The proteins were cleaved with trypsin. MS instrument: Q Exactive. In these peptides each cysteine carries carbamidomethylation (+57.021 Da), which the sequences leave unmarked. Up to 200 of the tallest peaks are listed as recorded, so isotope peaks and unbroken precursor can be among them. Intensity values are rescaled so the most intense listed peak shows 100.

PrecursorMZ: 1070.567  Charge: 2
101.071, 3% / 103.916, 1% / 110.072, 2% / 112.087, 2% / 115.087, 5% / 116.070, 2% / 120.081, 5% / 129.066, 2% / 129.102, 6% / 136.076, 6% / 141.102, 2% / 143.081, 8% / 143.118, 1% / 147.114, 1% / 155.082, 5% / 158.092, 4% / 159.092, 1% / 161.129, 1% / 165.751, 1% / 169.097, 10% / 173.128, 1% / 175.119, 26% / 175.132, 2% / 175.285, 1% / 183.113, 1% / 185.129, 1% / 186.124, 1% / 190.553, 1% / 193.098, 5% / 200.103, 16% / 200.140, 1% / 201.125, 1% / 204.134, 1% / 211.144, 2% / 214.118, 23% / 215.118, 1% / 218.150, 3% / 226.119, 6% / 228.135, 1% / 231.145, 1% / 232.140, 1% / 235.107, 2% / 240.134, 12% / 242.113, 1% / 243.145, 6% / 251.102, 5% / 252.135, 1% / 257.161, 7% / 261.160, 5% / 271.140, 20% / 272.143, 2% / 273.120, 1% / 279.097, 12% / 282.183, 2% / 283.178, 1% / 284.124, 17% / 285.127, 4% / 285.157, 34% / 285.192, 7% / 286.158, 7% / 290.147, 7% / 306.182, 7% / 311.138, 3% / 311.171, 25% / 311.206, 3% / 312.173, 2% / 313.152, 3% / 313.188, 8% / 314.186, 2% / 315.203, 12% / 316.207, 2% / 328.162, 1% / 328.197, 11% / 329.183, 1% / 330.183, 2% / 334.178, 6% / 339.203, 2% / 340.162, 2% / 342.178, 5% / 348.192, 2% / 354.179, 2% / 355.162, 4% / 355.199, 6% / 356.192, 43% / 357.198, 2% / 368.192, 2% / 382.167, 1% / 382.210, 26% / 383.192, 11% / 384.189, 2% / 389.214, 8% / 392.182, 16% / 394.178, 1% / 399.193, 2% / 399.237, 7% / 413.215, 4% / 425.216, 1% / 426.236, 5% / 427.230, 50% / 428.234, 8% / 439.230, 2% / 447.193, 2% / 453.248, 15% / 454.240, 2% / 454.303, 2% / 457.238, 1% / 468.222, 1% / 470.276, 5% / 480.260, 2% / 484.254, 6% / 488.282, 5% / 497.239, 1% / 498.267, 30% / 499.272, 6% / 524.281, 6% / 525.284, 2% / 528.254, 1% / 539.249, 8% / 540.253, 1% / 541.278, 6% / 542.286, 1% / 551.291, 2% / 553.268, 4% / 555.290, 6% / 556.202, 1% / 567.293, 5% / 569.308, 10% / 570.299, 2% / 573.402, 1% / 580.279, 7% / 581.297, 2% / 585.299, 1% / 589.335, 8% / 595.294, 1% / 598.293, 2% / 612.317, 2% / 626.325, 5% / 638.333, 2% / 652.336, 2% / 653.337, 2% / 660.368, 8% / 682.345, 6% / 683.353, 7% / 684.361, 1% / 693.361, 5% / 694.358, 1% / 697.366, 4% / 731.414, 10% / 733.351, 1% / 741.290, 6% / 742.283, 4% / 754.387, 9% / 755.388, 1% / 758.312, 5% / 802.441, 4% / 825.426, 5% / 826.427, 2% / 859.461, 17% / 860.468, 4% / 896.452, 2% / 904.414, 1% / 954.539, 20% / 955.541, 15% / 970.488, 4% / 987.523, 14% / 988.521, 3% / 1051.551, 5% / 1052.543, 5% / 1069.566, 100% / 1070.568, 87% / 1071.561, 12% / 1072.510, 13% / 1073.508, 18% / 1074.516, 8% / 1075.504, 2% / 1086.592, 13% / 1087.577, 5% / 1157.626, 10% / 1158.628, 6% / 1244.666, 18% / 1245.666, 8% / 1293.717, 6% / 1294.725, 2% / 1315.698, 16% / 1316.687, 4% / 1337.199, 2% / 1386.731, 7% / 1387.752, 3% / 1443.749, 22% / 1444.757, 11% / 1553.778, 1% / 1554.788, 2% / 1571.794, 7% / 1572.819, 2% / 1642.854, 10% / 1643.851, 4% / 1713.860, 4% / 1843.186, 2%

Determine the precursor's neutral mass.
2139.119 Da, where the mass equals 2 times (m/z − 1.00728).

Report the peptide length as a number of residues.
The peptide is 25 residues long.

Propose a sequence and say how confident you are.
{"AAAAAAAAQGAASAVQGAAATVVDR": "90%"}

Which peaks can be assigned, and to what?
427.230 -> b6+, 356.192 -> b5+, 285.157 -> b4+, 498.267 -> b7+, 175.119 -> y1+, 214.118 -> b3+, 1443.749 -> y16+, 271.140 -> internal AAQ, 1244.666 -> y13+, 859.461 -> y9+, 1315.698 -> y14+, 200.103 -> internal AQ, 987.523 -> y10+, 1086.592 -> y11+, 328.197 -> a5+, 1444.757 -> y16+ 13C, 569.308 -> b8+, 731.414 -> y7+, 1642.854 -> y18+, 1157.626 -> y12+, 754.387 -> b10+, 660.368 -> y6+, 1245.666 -> y13+ 13C, 389.214 -> y3+, 589.335 -> y5+, 428.234 -> b6+ 13C, 143.081 -> b2+, 399.237 -> a6+, 286.158 -> b4+ 13C, 1571.794 -> y17+, 290.147 -> y2+, 257.161 -> a4+, 1386.731 -> y15+, 499.272 -> b7+ 13C, 1158.628 -> y12+ 13C, 488.282 -> y4+, 115.087 -> a2+, 470.276 -> y4-H2O+, 342.178 -> internal AAAQ, 825.426 -> b11+, 860.468 -> y9+ 13C, 697.366 -> b9+, 1643.851 -> y18+ 13C, 1713.860 -> y19+, 802.441 -> y8+, 970.488 -> y10-NH3+, 158.092 -> y1-NH3+, 988.521 -> y10+ 13C, 101.071 -> Q immonium, 1554.788 -> y17-NH3+, 480.260 -> b7-H2O+, 896.452 -> b12+, 357.198 -> b5+ 13C, 112.087 -> R-NH3 immonium, 129.066 -> internal GA, 272.143 -> internal AAQ 13C, 551.291 -> b8-H2O+, 826.427 -> b11+ 13C, 328.162 -> internal AAQG, 201.125 -> internal TV, 755.388 -> b10+ 13C, 1553.778 -> y17-H2O+, 329.183 -> internal ASAV, 273.120 -> y2-NH3+, 228.135 -> internal VQ, 173.128 -> internal TV-CO, 186.124 -> a3+, 200.140 -> internal VQ-CO, 183.113 -> internal TV-H2O

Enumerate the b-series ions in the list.
b2, b3, b4, b5, b6, b7, b8, b9, b10, b11 and b12.

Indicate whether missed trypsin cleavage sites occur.
Missed sites: 0.

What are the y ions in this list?
y1, y2, y3, y4, y5, y6, y7, y8, y9, y10, y11, y12, y13, y14, y15, y16, y17, y18 and y19.

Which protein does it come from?
Multisynthetase complex auxiliary component p43 (NCU06307, Q7SAC3), residues 138 to 162.